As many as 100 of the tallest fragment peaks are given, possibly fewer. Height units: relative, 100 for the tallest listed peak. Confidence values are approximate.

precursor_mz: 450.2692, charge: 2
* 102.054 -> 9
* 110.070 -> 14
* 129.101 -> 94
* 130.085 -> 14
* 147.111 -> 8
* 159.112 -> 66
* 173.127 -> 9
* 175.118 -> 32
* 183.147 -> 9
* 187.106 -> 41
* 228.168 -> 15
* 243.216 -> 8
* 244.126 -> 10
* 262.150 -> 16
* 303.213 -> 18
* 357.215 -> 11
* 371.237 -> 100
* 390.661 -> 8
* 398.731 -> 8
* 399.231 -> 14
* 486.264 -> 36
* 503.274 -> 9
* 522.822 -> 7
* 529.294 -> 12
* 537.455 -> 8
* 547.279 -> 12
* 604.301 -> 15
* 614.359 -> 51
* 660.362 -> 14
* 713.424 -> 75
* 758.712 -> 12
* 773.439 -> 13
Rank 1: SVVKDPVR (high)
Modifications: none
Chemical formula: C39H70N12O12
Calculated monoisotopic mass: 898.5236 Da
Precursor mass error: +0.3 ppm
Cleavages seen: 5 of 7
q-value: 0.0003
Taxon: Blautia producta
Precursor neutral mass: 898.524 Da
Fragment annotation: 159.112: a2, 175.118: y1, 187.106: b2, 228.168: internal VK, 244.126: internal KD, 357.215: y6 2+, 371.237: y3, 486.264: y4, 529.294: b5, 614.359: y5, 713.424: y6

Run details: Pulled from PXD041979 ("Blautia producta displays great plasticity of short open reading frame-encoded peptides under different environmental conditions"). The sample under study is from Blautia producta ATCC 27340 = DSM 2950. Experimental condition: strain: DSM 2950; genome: CP039126; material: cells; time: exponential phase; medium: YCFA; extract: low-molecular-weight fraction, basic depletion (ACN/TEAB). Enzyme used for proteolysis: trypsin. Fragmented by HCD.